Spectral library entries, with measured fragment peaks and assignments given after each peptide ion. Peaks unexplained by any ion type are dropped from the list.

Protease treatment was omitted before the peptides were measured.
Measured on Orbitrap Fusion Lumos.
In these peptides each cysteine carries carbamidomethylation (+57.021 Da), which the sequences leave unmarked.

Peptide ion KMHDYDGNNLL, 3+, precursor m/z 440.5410
(110.071 15) (Imm-H)
(132.102 37) (y1)
(136.075 32) (Imm-Y)
(387.148 9) (b6-NH3^2)
(395.660 8) (b6^2)
(512.226 9) (b4)
(529.700 21) (b9-NH3^2)
(538.213 10) (b9^2)
(790.319 15) (b6)
(847.338 13) (b7)
(961.378 100) (b8)
Conf.: secure

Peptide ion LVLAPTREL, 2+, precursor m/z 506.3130
(157.133 4) (int. LA-CO)
(185.128 4) (int. LA)
(185.164 37) (a2)
(213.159 30) (b2)
(284.195 2) (int. VLA)
(326.242 11) (b3)
(369.285 1) (a4)
(397.279 2) (b4)
(518.291 2) (y4)
(598.317 3) (y5-NH3)
(615.344 85) (y5)
(668.368 1) (y6-H2O)
(686.381 43) (y6)
(799.465 100) (y7)
(898.540 6) (y8)
Conf.: secure